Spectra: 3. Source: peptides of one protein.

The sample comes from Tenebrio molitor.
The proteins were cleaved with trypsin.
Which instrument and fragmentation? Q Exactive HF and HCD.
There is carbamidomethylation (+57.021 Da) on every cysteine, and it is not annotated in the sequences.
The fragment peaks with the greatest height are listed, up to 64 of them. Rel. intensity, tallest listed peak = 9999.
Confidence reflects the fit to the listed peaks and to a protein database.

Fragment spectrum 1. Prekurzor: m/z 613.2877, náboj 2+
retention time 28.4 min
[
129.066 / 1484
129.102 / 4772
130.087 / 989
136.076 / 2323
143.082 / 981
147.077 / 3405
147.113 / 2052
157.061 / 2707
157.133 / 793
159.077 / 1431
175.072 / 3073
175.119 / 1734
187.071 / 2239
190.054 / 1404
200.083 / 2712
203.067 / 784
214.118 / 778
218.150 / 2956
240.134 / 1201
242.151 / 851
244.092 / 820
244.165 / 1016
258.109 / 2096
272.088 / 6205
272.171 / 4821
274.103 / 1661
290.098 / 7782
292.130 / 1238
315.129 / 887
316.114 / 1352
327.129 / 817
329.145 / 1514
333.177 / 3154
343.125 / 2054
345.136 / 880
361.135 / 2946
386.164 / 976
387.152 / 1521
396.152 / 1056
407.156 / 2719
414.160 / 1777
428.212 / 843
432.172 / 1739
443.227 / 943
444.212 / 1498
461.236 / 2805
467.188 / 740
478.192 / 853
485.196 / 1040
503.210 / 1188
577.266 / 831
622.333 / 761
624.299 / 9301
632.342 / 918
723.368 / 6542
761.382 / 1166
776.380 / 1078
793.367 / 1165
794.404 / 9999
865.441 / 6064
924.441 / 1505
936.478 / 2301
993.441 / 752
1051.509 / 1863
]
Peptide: SSDAAAVYQDAK (prob. 99%)
Marked peaks: 147.11 = y1, 218.15 = y2, 333.18 = y3, 461.24 = y4, 624.30 = y5, 723.37 = y6, 794.40 = y7, 865.44 = y8, 936.48 = y9, 1051.51 = y10, 175.07 = b2, 290.10 = b3, 361.14 = b4, 432.17 = b5, 503.21 = b6, 129.10 = y1-H2O, 130.09 = y1-NH3, 443.23 = y4-H2O, 444.21 = y4-NH3, 157.06 = b2-H2O, 272.09 = b3-H2O, 343.13 = b4-H2O, 414.16 = b5-H2O, 485.20 = b6-H2O, 147.08 = a2, 143.08 = internal AA, 159.08 = internal DA-CO, 187.07 = internal DA, 203.07 = internal SD, 214.12 = internal AAA, 242.15 = internal AAV, 244.09 = internal QD, 258.11 = internal DAA, 274.10 = internal SDA, 292.13 = internal YQ, 315.13 = internal QDA, 329.15 = internal DAAA, 407.16 = internal YQD, 478.19 = internal YQDA, 136.08 = immonium Y

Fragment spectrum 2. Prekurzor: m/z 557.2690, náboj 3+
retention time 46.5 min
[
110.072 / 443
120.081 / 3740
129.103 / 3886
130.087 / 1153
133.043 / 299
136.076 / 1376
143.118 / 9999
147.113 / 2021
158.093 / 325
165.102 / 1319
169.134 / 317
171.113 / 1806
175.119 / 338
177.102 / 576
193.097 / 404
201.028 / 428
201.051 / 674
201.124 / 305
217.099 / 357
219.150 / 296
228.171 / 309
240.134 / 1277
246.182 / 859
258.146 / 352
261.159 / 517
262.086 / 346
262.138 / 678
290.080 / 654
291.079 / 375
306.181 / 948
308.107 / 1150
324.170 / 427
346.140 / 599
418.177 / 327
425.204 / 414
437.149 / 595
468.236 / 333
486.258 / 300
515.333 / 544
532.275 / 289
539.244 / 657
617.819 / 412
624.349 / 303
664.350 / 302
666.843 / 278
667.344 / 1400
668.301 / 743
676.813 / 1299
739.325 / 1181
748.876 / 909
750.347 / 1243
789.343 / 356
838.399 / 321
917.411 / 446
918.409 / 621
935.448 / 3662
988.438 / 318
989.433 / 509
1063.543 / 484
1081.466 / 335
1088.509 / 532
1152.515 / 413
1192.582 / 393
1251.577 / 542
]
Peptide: AVFCEKPVAENYDK (prob. 99%)
Marked peaks: 147.11 = y1, 262.14 = y2, 425.20 = y3, 539.24 = y4, 739.33 = y6, 838.40 = y7, 935.45 = y8, 1063.54 = y9, 532.28 = y9 2+, 1192.58 = y10, 676.81 = y11 2+, 750.35 = y12 2+, 171.11 = b2, 129.10 = y1-H2O, 130.09 = y1-NH3, 143.12 = a2, 240.13 = internal EK-H2O, 258.15 = internal EK, 262.09 = internal CE-CO, 290.08 = internal CE, 308.11 = internal FC, 418.18 = internal CEK, 437.15 = internal FCE, 120.08 = immonium F, 133.04 = immonium C(cam), 136.08 = immonium Y

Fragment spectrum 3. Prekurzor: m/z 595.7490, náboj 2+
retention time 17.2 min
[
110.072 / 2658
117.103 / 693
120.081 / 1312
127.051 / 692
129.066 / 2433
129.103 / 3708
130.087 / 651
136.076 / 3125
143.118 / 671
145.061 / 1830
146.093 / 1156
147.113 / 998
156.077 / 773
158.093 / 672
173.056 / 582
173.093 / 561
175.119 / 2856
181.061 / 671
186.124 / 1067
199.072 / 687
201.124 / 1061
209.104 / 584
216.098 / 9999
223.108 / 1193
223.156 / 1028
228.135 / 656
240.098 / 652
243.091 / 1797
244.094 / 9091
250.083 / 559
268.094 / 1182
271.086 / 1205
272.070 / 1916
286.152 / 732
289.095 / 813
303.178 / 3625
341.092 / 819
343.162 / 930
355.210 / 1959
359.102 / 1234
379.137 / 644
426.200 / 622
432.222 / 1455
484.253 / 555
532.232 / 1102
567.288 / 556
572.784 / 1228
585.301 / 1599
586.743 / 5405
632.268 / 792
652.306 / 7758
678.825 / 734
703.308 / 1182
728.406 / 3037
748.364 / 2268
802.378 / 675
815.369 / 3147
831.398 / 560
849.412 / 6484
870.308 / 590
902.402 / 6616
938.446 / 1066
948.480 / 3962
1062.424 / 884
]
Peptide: QCSYGYEQR (prob. 99%)
Marked peaks: 175.12 = y1, 303.18 = y2, 432.22 = y3, 652.31 = y5, 815.37 = y6, 902.40 = y7, 1062.42 = y8, 289.10 = b2, 158.09 = y1-NH3, 286.15 = y2-NH3, 271.09 = b2-H2O, 272.07 = b2-NH3, 359.10 = b3-NH3, 870.31 = b7-H2O, 586.74 = p-H2O 2+, 136.08 = immonium Y

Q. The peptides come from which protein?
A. Oxidoreductase YrbE (GEV33_010010, A0A8J6HFN3).

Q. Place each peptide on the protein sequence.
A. SSDAAAVYQDAK (98-109), AVFCEKPVAENYDK (135-148), QCSYGYEQR (276-284).

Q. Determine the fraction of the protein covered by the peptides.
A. Of 670 residues, they cover 35 (5%).